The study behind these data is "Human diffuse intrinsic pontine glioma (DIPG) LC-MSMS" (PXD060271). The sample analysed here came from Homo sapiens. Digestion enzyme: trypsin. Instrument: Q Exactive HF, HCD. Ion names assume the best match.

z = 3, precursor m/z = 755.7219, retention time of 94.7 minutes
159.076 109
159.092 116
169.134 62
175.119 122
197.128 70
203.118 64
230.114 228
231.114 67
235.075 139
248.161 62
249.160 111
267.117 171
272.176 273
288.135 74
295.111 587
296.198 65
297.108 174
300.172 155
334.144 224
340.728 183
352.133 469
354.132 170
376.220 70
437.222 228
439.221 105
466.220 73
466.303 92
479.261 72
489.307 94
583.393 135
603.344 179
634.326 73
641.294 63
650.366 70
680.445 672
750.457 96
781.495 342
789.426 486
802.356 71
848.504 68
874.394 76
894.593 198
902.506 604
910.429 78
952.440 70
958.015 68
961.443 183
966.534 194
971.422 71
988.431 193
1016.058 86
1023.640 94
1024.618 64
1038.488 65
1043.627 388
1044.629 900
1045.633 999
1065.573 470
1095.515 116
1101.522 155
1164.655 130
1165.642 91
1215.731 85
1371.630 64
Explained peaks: 159.092 [imm W], 248.161 [y2], 272.176 [a2], 300.172 [b2], 376.220 [y3], 489.307 [y4], 603.344 [y5], 789.426 [y6], 874.394 [b8], 902.506 [y7], 971.422 [b9-17], 988.431 [b9], 1065.573 [y8], 1101.522 [b10], 1164.655 [y9]
Interpretation: WIVSGSEDNLVYIWNLQTK
Est. probability: 99%
Mods: none
Chemical formula: C105H157N25O31
Theoretical neutral mass: 2264.1477 Da
Bond coverage: 11 of 18
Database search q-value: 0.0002